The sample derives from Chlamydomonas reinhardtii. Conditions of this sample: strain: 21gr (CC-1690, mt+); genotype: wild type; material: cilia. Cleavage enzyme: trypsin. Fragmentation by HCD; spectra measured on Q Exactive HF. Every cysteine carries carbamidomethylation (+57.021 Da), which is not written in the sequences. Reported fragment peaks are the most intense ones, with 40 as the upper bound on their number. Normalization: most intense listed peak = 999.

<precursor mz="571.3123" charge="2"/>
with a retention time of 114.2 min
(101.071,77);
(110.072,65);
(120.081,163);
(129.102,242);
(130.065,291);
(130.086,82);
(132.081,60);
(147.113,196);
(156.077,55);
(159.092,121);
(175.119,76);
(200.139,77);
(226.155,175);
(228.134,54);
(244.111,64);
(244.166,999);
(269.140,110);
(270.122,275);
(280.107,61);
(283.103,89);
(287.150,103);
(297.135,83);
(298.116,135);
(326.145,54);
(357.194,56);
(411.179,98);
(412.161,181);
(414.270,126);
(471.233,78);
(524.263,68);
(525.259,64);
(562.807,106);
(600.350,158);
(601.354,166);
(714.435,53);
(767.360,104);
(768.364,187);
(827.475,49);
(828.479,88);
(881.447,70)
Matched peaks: 244.166: y2, 129.102: y1-H2O, 147.113: y1, 412.161: b3-NH3, 226.155: y2-H2O, 600.350: y5, 298.116: b2-NH3, 414.270: y4, 159.092: immonium W, 767.360: b6-H2O, 287.150: a2, 411.179: b3-H2O, 297.135: b2-H2O, 130.086: y1-NH3, 471.233: internal NIWG, 101.071: a1, 200.139: internal NI-CO, 524.263: b4-H2O, 357.194: internal IWG, 228.134: internal NI, 827.475: y7
Candidate peptides: {"QWNIWGLPK": 0.99}
PTMs: none; Molecular formula: C56H80N14O12; Calculated monoisotopic mass: 1140.6080 Da; Precursor error: +1.8 ppm; Share of listed intensity explained: 61%; Bonds covered: 5 of 8; Observed mass: 1140.610 Da; Residues the ladder does not order: Q1-W2, N3-I4, G6-L7